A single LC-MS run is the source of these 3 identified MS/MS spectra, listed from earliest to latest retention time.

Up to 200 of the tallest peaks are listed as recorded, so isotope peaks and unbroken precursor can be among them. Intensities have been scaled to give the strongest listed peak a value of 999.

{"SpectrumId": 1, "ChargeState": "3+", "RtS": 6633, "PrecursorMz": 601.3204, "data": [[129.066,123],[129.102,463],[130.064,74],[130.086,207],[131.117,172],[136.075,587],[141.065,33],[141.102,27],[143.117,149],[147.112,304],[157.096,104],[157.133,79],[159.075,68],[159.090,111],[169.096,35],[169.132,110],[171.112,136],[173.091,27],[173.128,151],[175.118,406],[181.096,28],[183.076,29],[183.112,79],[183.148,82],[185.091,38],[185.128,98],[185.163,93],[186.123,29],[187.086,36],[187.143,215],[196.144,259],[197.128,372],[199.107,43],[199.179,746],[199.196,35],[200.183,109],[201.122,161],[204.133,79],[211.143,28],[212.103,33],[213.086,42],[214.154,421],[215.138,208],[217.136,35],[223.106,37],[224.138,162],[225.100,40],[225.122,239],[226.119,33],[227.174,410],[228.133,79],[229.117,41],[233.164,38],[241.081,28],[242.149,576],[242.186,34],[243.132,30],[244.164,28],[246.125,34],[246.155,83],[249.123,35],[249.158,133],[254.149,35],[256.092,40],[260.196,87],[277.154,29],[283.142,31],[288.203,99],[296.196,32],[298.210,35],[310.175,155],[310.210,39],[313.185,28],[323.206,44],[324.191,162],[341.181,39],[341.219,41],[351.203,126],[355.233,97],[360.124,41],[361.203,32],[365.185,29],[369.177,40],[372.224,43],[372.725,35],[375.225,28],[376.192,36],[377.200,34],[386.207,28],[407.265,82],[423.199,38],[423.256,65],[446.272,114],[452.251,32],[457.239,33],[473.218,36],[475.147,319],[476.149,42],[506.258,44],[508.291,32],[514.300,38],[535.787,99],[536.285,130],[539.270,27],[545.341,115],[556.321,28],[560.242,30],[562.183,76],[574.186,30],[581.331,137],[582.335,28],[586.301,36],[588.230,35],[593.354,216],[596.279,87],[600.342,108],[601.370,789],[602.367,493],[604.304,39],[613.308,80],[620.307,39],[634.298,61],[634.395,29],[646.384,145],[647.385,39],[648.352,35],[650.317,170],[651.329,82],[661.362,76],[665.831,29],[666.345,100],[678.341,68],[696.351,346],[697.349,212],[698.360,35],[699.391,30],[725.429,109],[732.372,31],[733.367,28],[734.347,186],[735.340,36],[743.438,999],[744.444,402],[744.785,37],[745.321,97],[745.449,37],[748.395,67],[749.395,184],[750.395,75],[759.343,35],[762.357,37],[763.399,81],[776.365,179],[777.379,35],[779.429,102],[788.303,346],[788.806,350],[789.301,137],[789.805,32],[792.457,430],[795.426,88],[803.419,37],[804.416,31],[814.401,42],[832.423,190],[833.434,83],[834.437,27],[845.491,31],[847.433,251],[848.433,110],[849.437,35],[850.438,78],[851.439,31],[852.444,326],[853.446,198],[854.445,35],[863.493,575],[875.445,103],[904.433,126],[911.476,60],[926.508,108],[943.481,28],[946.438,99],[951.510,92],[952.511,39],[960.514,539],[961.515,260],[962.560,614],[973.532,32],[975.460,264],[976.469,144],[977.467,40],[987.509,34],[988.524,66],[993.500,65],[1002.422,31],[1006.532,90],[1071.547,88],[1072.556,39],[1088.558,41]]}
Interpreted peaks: [(175.12, "y1"), (288.20, "y2"), (446.27, "y4"), (545.34, "y5"), (646.38, "y6"), (743.44, "y7"), (372.22, "y7 2+"), (665.83, "y12 2+"), (227.17, "b2"), (298.21, "b3"), (725.43, "y7-H2O"), (666.35, "b7-H2O"), (199.18, "a2"), (200.18, "a2 13C"), (372.73, "y7 2+ 13C"), (647.39, "y6 13C"), (744.44, "y7 13C"), (745.45, "y7 13C2")]
Possible peptides:
#1 IIASSPDM(+15.99)DLPTVSALR (90%)
Protein match: Pyrroline-5-carboxylate reductase 2 (Pycr2, Q922Q4); Location: 30-46
Probable co-eluting peptide: IQLINNMLDK (2+), giving y1 147.11, b2 242.15, b3 355.23, y3 375.23, y5 620.31, y6 734.35, y7 847.43, y8 960.51

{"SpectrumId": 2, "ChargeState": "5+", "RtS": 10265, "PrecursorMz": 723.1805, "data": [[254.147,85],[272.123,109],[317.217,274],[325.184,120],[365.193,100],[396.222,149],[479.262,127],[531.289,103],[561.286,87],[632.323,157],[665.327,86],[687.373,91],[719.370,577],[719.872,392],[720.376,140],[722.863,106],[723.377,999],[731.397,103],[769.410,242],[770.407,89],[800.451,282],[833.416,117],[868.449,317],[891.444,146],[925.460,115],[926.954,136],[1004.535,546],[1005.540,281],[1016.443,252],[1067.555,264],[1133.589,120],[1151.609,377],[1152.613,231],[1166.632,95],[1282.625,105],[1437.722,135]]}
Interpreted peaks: [(317.22, "y3"), (561.29, "y5"), (632.32, "y6"), (731.40, "y7"), (868.45, "y8"), (1067.56, "y10"), (1437.72, "y14"), (719.37, "y14 2+"), (833.42, "y16 2+"), (800.45, "b8"), (1004.54, "b10"), (1151.61, "b11"), (1133.59, "b11-H2O"), (254.15, "internal PVG"), (272.12, "internal GVD"), (325.18, "internal PVGA"), (365.19, "internal QHV"), (396.22, "internal PVGAA"), (719.87, "y14 2+ 13C"), (720.38, "y14 2+ 13C2"), (1005.54, "b10 13C"), (1152.61, "b11 13C")]
Possible peptides:
#1 KLDALTTGFGFPVGAATLADEVGVDVAQHVAEDLGK (90%)
Protein match: Trifunctional enzyme subunit alpha, mitochondrial (Hadha, Q8BMS1); Location: 570-605

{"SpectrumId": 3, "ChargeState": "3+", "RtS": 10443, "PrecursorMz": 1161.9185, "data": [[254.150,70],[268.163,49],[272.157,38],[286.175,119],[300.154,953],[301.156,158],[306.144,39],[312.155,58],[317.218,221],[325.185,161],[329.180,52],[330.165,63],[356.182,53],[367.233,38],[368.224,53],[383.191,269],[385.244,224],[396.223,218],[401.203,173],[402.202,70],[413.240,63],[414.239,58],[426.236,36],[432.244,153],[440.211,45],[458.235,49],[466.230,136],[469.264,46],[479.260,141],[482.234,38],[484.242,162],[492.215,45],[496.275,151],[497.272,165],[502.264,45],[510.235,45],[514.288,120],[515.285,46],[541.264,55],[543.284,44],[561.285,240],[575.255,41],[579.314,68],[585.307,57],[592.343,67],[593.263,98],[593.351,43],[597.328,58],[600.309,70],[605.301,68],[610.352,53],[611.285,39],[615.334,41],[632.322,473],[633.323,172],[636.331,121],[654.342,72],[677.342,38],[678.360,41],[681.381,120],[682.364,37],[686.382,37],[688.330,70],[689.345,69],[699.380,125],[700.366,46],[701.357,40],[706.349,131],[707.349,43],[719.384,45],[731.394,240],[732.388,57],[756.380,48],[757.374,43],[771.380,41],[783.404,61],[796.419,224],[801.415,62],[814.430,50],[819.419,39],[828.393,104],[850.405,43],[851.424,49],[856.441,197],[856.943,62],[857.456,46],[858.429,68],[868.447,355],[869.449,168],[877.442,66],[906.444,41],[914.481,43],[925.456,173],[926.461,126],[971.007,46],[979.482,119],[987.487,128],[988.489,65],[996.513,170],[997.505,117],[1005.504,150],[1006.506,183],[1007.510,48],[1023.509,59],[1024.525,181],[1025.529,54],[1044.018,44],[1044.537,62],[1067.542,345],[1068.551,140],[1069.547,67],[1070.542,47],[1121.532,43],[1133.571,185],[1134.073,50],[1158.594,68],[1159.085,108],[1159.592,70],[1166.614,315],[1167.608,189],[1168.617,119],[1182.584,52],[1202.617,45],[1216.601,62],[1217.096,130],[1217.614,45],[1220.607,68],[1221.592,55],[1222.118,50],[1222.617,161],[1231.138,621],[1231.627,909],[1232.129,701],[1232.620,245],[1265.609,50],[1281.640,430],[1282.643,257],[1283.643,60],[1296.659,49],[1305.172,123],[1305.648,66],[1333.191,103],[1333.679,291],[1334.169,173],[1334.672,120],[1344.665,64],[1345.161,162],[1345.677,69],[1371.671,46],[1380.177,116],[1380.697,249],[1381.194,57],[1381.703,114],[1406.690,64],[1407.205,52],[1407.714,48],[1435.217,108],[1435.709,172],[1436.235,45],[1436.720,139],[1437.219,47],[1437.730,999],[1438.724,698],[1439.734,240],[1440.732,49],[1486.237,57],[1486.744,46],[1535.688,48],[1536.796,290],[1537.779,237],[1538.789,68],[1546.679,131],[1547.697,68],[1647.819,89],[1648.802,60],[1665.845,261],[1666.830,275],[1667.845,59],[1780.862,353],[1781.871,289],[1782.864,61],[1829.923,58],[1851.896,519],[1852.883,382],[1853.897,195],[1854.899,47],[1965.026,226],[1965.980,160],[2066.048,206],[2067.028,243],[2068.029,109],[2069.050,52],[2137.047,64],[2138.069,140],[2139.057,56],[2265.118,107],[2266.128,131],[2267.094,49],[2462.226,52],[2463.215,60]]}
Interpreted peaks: [(317.22, "y3"), (432.24, "y4"), (561.29, "y5"), (632.32, "y6"), (731.39, "y7"), (868.45, "y8"), (996.51, "y9"), (1067.54, "y10"), (1166.61, "y11"), (1281.64, "y12"), (1380.70, "y13"), (1437.73, "y14"), (1536.80, "y15"), (1665.85, "y16"), (1780.86, "y17"), (1851.90, "y18"), (2066.05, "y20"), (2137.05, "y21"), (2265.12, "y23"), (1182.58, "y24 2+"), (1231.14, "y25 2+"), (1333.19, "y27 2+"), (1406.69, "y28 2+"), (1435.22, "y29 2+"), (300.15, "b3"), (413.24, "b4"), (514.29, "b5"), (615.33, "b6"), (819.42, "b8"), (1023.51, "b10"), (543.28, "y5-H2O"), (851.42, "y8-NH3"), (979.48, "y9-NH3"), (1647.82, "y16-H2O"), (1648.80, "y16-NH3"), (1024.53, "y20-H2O 2+"), (1222.12, "y25-H2O 2+"), (1222.62, "y25-NH3 2+"), (496.28, "b5-H2O"), (597.33, "b6-H2O"), (654.34, "b7-H2O"), (801.42, "b8-H2O"), (858.43, "b9-H2O"), (1005.50, "b10-H2O"), (272.16, "a3"), (385.24, "a4"), (254.15, "internal PVG"), (268.16, "internal ALT-H2O"), (286.18, "internal ALT"), (306.14, "internal TGF"), (325.19, "internal PVGA"), (396.22, "internal PVGAA"), (401.20, "internal DALT"), (497.27, "internal PVGAAT"), (301.16, "b3 13C"), (633.32, "y6 13C"), (869.45, "y8 13C"), (1006.51, "b10-H2O 13C"), (1007.51, "b10-H2O 13C2"), (1068.55, "y10 13C"), (1069.55, "y10 13C2"), (1070.54, "y10 13C3"), (1167.61, "y11 13C"), (1168.62, "y11 13C2"), (1282.64, "y12 13C"), (1283.64, "y12 13C2"), (1381.70, "y13 13C"), (1435.71, "y29 2+ 13C"), (1438.72, "y14 13C"), (1439.73, "y14 13C2"), (1440.73, "y14 13C3"), (1781.87, "y17 13C"), (1782.86, "y17 13C2"), (2266.13, "y23 13C")]
Possible peptides:
#1 LDALTTGFGFPVGAATLADEVGVDVAQHVAEDLGK (90%)
Protein match: Trifunctional enzyme subunit alpha, mitochondrial (Hadha, Q8BMS1); Location: 571-605

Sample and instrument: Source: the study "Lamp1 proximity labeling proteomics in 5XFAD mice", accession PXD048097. The sample analysed here came from Mus musculus. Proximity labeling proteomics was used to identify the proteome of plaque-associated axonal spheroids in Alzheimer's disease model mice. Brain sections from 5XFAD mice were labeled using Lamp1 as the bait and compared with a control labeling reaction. The sample: treatment: proximity labeling with Lamp1 bait. Digestion of the proteins employed trypsin. Setup: Q Exactive, HCD.